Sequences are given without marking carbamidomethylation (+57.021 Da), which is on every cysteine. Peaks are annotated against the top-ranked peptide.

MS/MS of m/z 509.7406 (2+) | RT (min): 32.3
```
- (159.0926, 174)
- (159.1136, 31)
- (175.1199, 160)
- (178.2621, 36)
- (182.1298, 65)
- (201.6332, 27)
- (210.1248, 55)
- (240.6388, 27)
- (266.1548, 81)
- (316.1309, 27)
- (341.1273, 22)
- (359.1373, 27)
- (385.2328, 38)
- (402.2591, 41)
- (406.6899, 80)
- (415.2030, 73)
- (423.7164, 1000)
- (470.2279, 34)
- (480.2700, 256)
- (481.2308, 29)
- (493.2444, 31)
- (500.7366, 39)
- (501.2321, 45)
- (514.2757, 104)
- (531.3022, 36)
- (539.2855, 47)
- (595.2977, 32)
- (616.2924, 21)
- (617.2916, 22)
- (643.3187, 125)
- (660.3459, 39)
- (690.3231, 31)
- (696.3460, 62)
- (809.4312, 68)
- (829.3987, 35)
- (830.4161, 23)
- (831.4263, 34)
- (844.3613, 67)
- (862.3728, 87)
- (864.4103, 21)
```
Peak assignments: 423.7164: y6^2+, 159.0926: imm W, 175.1199: y1, 643.3187: y5-17, 514.2757: y4-17, 266.1548: y4^2+, 415.2030: y6-17^2+, 844.3613: b7, 501.2321: parent-17^2+, 402.2591: y3, 500.7366: parent-18^2+, 660.3459: y5, 385.2328: y3-17, 531.3022: y4, 829.3987: y6-17, 481.2308: y7^2+, 316.1309: int. WE, 359.1373: b3, 341.1273: b3-18
Top hit: GDWEEARR (almost certain)
Modifications: none
Elemental formula: C42H63N15O15
Theoretical neutral mass: 1017.4628 Da
Error: +3.8 ppm
Bonds covered: 6 of 7
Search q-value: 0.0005
Source protein: Probable dihydrodipicolinate synthetase protein (RHE_PC00042, Q2K187)
Position in protein: 227-234
Taxon: Rhizobium etli
Observed mass: 1017.467 Da
Order not shown by the fragments: A6-R7

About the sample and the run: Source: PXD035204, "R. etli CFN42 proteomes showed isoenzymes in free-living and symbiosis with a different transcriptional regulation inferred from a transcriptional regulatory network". Species: Rhizobium etli CFN 42. Sample conditions: strain: CFN42; material: bacteroids from root nodules; setting: symbiosis with Phaseolus vulgaris; time: 18 days post-inoculation. Digestion enzyme: trypsin. Note that the data were acquired on LTQ with HCD fragmentation.